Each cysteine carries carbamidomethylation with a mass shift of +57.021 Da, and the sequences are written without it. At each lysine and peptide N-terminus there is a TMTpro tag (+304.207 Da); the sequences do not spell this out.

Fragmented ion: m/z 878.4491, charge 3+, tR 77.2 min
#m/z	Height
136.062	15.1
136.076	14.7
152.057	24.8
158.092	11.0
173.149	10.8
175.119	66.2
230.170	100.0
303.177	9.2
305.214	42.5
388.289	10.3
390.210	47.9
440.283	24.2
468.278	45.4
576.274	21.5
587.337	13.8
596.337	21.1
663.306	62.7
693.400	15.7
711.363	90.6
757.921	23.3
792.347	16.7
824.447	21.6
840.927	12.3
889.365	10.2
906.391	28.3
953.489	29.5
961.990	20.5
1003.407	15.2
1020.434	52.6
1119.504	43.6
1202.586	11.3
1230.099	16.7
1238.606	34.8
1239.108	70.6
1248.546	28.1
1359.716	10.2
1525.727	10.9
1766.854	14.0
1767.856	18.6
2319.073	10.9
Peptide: YQDIEKEVNNESGESQR, probability 99%
Molecular formula: C98[13C]14H179N27[15N]4O41
Mass error: +1.1 ppm
Intensity explained: 68%
Backbone bonds with an ion: 15 of 16
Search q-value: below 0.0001
Source protein: Cell death regulator Aven (AVEN, Q9NQS1)
Order not shown by the fragments: G13-E14
Annotated peaks: immonium Y 136.076; y1-17 158.092; y1 175.119; y2 303.177; intact tag 305.214; y3 390.210; a1 440.283; b1 468.278; y5 576.274; b2 596.337; y6 663.306; b6^2 693.400; b3 711.363; b7^2 757.921; y7 792.347; b4 824.447; y12^2 840.927; y8-17 889.365; y8 906.391; b5 953.489; y14^2 961.990; y9-17 1003.407; y9 1020.434; y10 1119.504; y11 1248.546

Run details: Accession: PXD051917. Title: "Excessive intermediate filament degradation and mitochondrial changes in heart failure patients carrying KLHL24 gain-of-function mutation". Species of origin: Homo sapiens. Cardiomyocytes were lysed in SDS, reduced, alkylated, digested with trypsin, labelled with TMTpro, pooled and split into 20 high-pH fractions. FFPE heart tissue was digested label-free. Both were run on nanoLC C18 with Orbitrap Exploris 480 DDA. Digest: trypsin. The instrument was Orbitrap Exploris 480, and the fragmentation method was HCD.